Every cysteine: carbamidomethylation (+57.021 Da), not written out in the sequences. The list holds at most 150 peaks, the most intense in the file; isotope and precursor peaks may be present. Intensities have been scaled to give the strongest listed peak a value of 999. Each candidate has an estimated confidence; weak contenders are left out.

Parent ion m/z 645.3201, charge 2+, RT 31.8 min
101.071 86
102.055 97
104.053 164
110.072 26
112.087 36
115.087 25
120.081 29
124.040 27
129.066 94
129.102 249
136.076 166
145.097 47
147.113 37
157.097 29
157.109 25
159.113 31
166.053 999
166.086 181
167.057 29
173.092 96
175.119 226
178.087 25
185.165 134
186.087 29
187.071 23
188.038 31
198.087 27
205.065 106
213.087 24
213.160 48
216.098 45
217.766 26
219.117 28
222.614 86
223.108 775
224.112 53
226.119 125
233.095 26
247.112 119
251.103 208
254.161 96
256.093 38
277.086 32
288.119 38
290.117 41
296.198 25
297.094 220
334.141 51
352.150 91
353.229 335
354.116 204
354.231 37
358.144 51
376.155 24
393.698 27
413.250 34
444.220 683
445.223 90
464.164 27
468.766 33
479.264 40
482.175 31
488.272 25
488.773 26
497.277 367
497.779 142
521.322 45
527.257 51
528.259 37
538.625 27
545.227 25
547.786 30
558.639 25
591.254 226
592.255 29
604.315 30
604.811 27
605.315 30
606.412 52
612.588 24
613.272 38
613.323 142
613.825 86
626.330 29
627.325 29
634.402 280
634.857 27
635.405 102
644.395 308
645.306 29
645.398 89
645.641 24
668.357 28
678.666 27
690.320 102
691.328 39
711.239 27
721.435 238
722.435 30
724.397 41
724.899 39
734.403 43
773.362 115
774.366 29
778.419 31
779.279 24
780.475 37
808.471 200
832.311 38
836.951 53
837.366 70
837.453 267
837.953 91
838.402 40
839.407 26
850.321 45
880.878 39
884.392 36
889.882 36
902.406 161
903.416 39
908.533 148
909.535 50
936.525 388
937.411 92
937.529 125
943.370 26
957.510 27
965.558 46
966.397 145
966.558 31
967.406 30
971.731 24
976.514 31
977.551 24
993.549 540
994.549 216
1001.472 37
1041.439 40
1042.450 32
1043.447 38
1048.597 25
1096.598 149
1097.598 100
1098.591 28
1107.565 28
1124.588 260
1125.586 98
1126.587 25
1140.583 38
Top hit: RPVPALSSQGMM(+15.99)
Match probability: 99%
Modifications: oxidation on M12
Error: -0.9 ppm
Explained intensity: 46%
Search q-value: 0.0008
Termini: one end was not made by the enzyme
Order taken from the database: R1-P2, P4-A5
What each peak is: 166.053 (y1+ +M(+15.99)); 297.094 (y2+ +M); 354.116 (y3+ +G); 482.175 (y4+ +Q); 937.411 (y9+); 254.161 (b2+ +RP); 353.229 (b3+ +V); 521.322 (b5+ +PA); 634.402 (b6+ +L); 721.435 (b7+ +S); 808.471 (b8+ +S); 936.525 (b9+ +Q); 468.766 (b9++); 993.549 (b10+ +G); 497.277 (b10++); 1124.588 (b11+ +M); 102.055 (y1-CH4SO+); 233.095 (y2-CH4SO+); 290.117 (y3-CH4SO+); 464.164 (y4-H2O+); 976.514 (b10-NH3+); 488.272 (b10-H2O++); 1107.565 (b11-NH3+); 606.412 (a6+); 780.475 (a8+); 908.533 (a9+); 965.558 (a10+); 1096.598 (a11+); 613.323 (prec-CH4SO++); 101.071 (immonium Q); 104.053 (immonium M); 112.087 (immonium R-NH3); 167.057 (y1+ iso1); 354.231 (b3+ iso1); 488.773 (b10-H2O++ iso1); 497.779 (b10++ iso1); 613.825 (prec-CH4SO++ iso1); 635.405 (b6+ iso1); 722.435 (b7+ iso1); 909.535 (a9+ iso1); 937.529 (b9+ iso1); 966.558 (a10+ iso1); 994.549 (b10+ iso1); 1097.598 (a11+ iso1); 1125.586 (b11+ iso1); 1126.587 (b11+ iso2)

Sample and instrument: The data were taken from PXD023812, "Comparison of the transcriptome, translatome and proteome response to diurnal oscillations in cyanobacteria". Taxonomy: Synechocystis sp. PCC 6803 substr. GT-I. The study asks why oscillating transcription under day-night cycles does not translate into oscillating protein levels in cyanobacteria. Synechocystis sp. PCC 6803 was grown in a turbidostat photobioreactor under an artificial sinusoidal day-night light regime and sampled at five diurnal time points in duplicate. The runs are the shotgun proteomics layer of a transcriptome, translatome and proteome comparison. Conditions of this sample: strain: PCC 6803 substrain GT-I; material: cells; medium: BG-11; setting: turbidostat photobioreactor, artificial day-night light regime, 7% CO2. enzyme=trypsin. Spectra from Q Exactive HF, fragmentation method HCD.